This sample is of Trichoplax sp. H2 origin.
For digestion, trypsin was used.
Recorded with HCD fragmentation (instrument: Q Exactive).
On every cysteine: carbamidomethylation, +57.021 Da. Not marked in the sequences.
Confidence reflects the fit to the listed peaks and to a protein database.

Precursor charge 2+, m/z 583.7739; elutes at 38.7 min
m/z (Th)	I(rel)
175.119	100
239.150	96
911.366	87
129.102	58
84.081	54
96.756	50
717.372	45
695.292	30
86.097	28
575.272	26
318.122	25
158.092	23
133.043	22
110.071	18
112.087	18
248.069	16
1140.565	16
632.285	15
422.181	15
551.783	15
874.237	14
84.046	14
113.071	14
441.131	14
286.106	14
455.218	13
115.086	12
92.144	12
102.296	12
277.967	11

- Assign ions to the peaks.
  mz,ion
175.119,y1 +R
422.181,y3 +SC
695.292,y5 +CI
911.366,y7 +SE
632.285,b5
158.092,y1-NH3
318.122,y2-NH3
239.150,b2-NH3
455.218,b4-NH3
575.272,precursor-NH3^2+
248.069,int SC
84.046,Imm-E-H2O
86.097,Imm-L/I
112.087,Imm-R-NH3
133.043,Imm-C(cam)

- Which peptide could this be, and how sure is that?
  VRSECISCR 99%